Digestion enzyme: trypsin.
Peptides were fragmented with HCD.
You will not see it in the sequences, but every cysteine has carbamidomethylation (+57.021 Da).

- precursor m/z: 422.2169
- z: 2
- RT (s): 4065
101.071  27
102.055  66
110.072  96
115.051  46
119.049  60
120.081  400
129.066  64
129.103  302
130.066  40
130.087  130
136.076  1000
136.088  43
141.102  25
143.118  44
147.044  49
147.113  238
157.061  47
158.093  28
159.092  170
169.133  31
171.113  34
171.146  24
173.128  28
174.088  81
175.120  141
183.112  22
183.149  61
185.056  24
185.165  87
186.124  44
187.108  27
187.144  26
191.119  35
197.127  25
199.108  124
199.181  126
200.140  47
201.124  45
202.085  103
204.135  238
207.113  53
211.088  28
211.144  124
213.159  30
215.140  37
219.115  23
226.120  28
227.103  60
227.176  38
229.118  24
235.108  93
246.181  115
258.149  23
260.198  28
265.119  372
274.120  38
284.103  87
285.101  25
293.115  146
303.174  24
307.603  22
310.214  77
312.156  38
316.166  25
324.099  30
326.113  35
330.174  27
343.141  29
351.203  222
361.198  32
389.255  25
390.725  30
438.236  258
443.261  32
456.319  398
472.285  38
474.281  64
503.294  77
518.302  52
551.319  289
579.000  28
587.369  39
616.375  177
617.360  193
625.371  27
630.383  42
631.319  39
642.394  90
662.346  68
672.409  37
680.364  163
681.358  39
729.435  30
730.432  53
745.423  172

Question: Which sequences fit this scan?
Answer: YEISFGK
Certainty: very high, 99%

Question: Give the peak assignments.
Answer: 147.113 y1, 204.135 y2, 351.203 y3, 438.236 y4, 551.319 y5, 680.364 y6, 293.115 b2, 129.103 y1-H2O, 130.087 y1-NH3, 186.124 y2-H2O, 187.108 y2-NH3, 662.346 y6-H2O, 265.119 a2, 173.128 IS-CO internal, 183.112 IS-H2O internal, 201.124 IS internal, 207.113 SF-CO internal, 235.108 SF internal, 102.055 immonium E, 120.081 immonium F, 136.076 immonium Y

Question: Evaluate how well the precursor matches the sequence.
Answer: Error +2.2 ppm vs. calculated m/z 422.2160.

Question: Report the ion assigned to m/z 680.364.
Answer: For m/z 680.364, the assignment is y6: the last 6 residues (EISFGK), charge 1+.

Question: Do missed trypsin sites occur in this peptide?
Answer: No.

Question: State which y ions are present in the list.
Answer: y1, y2, y3, y4, y5 and y6.